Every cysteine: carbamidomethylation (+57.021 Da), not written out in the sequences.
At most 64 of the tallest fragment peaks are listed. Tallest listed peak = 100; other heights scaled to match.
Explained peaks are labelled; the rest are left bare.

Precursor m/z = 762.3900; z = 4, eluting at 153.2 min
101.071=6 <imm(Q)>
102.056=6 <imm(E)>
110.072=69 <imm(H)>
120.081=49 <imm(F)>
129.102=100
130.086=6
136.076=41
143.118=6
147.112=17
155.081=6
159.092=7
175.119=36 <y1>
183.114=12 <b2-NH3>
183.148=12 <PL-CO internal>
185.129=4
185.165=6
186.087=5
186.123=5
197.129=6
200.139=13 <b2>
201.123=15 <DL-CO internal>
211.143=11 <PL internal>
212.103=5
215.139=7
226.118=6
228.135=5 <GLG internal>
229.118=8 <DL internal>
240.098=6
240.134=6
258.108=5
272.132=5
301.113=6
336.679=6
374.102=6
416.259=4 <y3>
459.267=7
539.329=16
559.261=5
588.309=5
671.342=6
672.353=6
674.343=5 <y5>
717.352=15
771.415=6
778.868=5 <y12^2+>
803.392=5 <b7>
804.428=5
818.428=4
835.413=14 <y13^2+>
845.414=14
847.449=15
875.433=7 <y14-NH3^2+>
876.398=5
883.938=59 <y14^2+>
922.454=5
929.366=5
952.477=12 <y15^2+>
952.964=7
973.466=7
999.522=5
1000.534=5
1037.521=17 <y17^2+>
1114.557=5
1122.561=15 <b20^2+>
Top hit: AKEM(ox)DLVGLGLHPLFSSRFEEEELQR, 90%
Modified residues: oxidation on M4
Formula: C134H212N36O43S
Monoisotopic mass: 3045.5230 Da
Backbone bonds with an ion: 11 of 25

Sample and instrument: organism=Homo sapiens. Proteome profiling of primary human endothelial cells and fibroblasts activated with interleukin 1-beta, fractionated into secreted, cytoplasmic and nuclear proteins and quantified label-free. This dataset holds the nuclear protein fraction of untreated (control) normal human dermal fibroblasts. Conditions of this sample: material: primary fibroblasts; treatment: untreated control; extract: nuclear protein fraction; method: LC-MS/MS Q Exactive, data-dependent, label-free. enzyme=trypsin. Fragmentation was carried out by HCD.